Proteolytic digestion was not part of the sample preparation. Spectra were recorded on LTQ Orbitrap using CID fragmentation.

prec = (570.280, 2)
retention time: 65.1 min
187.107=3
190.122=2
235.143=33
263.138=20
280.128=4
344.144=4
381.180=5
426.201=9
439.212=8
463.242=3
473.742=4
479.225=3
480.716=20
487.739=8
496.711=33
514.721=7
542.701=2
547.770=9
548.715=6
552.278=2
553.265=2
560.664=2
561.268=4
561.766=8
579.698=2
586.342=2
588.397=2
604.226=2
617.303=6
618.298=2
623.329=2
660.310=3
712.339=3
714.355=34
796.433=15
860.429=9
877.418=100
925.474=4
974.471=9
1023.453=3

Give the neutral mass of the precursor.
From (m/z − 1.00728) × 2 we get 1138.545 Da.

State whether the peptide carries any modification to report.
No modifications to list.

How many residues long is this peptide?
The peptide is 9 residues long.

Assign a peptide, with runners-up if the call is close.
YVYPHSLNF - very high

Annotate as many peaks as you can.
235.143 [a2], 263.138 [b2], 280.128 [y2], 426.201 [b3], 439.212 [y7(2+)], 479.225 [b8-NH3(2+)], 487.739 [b8(2+)], 561.268 [prec-H2O(2+)], 561.766 [prec-NH3(2+)], 617.303 [y5], 660.310 [b5], 714.355 [y6], 860.429 [b7], 877.418 [y7], 974.471 [b8]

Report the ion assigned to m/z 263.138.
m/z 263.138 represents b2, namely the first 2 residues (YV), charge 1+.

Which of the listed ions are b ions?
b2, b3, b5, b7 and b8.